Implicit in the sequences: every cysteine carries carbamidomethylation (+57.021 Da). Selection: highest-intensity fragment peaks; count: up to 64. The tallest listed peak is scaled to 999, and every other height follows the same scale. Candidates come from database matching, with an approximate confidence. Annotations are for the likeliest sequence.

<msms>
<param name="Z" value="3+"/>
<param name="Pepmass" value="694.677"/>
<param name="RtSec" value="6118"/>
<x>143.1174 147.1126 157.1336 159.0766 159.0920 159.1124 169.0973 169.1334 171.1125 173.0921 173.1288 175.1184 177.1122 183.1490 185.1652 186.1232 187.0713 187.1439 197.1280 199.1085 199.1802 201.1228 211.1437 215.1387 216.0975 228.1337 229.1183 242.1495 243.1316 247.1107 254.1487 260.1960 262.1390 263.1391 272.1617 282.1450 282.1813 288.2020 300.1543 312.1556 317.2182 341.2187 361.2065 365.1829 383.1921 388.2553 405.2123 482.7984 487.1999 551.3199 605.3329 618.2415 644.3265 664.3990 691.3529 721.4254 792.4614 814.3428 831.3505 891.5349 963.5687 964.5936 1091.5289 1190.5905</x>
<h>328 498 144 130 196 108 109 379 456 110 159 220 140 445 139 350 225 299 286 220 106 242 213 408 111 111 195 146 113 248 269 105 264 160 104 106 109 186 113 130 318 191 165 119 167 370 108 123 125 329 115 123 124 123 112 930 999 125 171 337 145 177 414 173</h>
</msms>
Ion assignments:
m/z 147.1126: y1
m/z 260.1960: y2
m/z 317.2182: y3
m/z 159.1124: y3²⁺
m/z 388.2553: y4
m/z 551.3199: y5
m/z 664.3990: y6
m/z 721.4254: y7
m/z 792.4614: y8
m/z 891.5349: y9
m/z 187.0713: b2
m/z 300.1543: b3
m/z 831.3505: b8
m/z 282.1450: b3-H2O
m/z 383.1921: b4-H2O
m/z 159.0766: a2
m/z 272.1617: a3
m/z 228.1337: internal VAG
m/z 242.1495: internal AVA
m/z 341.2187: internal VAGL
m/z 405.2123: internal AGLY
Likeliest peptide: EGITNSDNMGTAVAGLYAGLK
ID confidence: 99%
Modifications: none; Calculated mass: 2081.0099 Da; Explained intensity: 39%; Bonds covered: 12 of 20; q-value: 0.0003; Precursor neutral mass: 2081.009 Da; Residues whose order the peaks leave open: E1-G2, T4-N8, M9-A12
Probable co-eluting peptide: TPVDELEMIVDK [z=2] - b2 199.1085, y2 262.1390, y3 361.2065, y5 605.3329, y9 1091.5289, y10 1190.5905

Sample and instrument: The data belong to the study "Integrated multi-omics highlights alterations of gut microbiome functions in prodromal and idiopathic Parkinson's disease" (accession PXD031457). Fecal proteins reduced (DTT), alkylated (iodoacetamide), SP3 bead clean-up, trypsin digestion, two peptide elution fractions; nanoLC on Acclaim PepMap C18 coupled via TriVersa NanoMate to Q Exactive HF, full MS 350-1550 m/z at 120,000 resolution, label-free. Conditions of this sample: organism: human gut metagenome; material: feces. The protease here was trypsin. Analysis was carried out on Q Exactive HF.